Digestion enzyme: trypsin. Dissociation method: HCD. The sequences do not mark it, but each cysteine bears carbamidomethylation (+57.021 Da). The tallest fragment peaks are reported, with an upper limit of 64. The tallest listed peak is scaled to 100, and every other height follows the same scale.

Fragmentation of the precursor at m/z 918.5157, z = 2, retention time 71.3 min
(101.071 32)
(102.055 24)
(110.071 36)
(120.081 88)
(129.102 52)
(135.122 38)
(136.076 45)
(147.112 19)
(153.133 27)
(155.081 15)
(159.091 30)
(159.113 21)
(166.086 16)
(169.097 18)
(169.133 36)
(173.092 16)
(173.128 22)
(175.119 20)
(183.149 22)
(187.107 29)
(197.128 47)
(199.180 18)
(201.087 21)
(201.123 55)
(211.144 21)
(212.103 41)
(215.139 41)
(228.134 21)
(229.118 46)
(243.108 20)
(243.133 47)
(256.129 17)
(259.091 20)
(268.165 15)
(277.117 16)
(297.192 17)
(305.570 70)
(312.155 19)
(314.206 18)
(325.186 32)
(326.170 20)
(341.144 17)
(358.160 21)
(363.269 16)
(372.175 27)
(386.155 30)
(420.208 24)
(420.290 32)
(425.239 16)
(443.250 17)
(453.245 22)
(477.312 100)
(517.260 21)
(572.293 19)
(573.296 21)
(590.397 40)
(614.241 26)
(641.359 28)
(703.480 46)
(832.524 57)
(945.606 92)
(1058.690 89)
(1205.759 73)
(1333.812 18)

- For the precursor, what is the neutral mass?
  Neutral mass = 2 × (m/z − 1.00728) = 1835.017 Da.

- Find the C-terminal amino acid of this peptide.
  That is lysine (K).

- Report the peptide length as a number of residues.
  Peptide length = 17 residues.

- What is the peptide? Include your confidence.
  - VSSDNQFLLELIGGPLK[Label:13C(6)]	99%

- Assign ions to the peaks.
  477.31 is y5, 945.61 is y9, 1058.69 is y10, 120.08 is immonium F, 1205.76 is y11, 832.52 is y8, 703.48 is y7, 212.10 is int GGP, 590.40 is y6, 135.12 is y1-H2O, 420.29 is y4, 325.19 is int IGGP, 101.07 is immonium Q, 187.11 is b2, 153.13 is y1, 614.24 is b6-NH3, 102.06 is immonium E, 159.11 is a2, 228.13 is int IGG, 169.10 is b2-H2O, 1333.81 is y12, 256.13 is b3-H2O, 363.27 is y3, 268.17 is int GPL

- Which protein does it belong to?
  Thrombospondin-2 (Thbs2, Q03350), residues 297 to 313.

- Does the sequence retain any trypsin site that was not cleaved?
  No missed sites.